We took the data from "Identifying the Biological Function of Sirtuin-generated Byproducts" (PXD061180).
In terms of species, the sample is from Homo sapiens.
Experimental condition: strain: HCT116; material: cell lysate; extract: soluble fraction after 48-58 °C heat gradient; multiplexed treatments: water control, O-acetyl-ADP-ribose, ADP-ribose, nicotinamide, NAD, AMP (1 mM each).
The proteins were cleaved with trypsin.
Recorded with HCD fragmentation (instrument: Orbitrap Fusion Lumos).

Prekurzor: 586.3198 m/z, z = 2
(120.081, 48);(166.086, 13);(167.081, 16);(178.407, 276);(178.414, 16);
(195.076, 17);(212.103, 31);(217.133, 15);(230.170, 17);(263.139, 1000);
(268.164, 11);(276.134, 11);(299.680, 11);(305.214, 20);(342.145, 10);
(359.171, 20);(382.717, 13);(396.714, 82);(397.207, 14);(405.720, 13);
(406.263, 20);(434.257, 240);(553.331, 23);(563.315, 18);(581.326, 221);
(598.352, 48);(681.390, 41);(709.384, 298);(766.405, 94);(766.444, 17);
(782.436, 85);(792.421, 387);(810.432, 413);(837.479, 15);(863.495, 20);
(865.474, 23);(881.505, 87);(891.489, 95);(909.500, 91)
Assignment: [+304.2071]-EFQTVPF
Conf.: high, 99%
Close rivals: none
Formula: C50[13C]7H83N9[15N]2O15; Calculated mass: 1170.6246 Da; Precursor error: +0.4 ppm; Intensity explained: 80%; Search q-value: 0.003; Protein: Retinoid-inducible serine carboxypeptidase (SCPEP1, Q9HB40); Location: 155-161; Peptide ends: one end was not made by the enzyme; Order taken from the database: none
Labelled peaks: y2 = 263.139, b4 = 810.432, b4-H2O = 792.421, b3 = 709.384, b1 = 434.257, b2 = 581.326, b5-H2O = 891.489, b5 = 909.500, a5 = 881.505, a4 = 782.436, Imm-F = 120.081, a3 = 681.390, a2 = 553.331, tag ion = 305.214, a1 = 406.263, b2-H2O = 563.315, y1 = 166.086, FQ internal = 276.134